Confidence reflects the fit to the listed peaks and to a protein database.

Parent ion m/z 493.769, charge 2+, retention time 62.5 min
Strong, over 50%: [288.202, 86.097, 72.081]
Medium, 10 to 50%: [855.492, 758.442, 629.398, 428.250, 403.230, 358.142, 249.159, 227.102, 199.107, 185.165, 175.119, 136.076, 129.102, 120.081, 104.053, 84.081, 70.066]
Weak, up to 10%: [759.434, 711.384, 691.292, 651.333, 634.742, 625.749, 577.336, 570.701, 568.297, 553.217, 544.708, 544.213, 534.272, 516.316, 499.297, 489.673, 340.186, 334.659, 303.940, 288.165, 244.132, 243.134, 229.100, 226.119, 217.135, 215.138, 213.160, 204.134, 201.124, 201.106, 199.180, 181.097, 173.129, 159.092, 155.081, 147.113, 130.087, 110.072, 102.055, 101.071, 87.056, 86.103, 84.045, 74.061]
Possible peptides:
#1 MPELIDIR (prob. 99%)
Theoretical neutral mass: 985.5267 Da | Matched intensity: 56% | Bond coverage: 7 of 7 | Measured neutral mass: 985.523 Da | Order not fixed by the main ion series: none
Assigned peaks: 70.066: imm(P), 84.045: imm(E-H2O), 86.097: imm(L/I), 102.055: imm(E), 104.053: imm(M), 175.119: y1, 199.107: internal-PE-CO, 201.106: a2, 215.138: internal-EL-CO, 227.102: internal-PE, 229.100: b2, 243.134: internal-EL, 288.202: y2, 340.186: internal-PEL, 358.142: b3, 403.230: y3, 428.250: y7(2+), 516.316: y4, 568.297: internal-PELID, 629.398: y5, 758.442: y6, 855.492: y7

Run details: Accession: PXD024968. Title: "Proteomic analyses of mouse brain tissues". The sample is from Mus musculus. The protease used was trypsin. The fragmentation method was HCD, and the measurements were made on Q Exactive HF.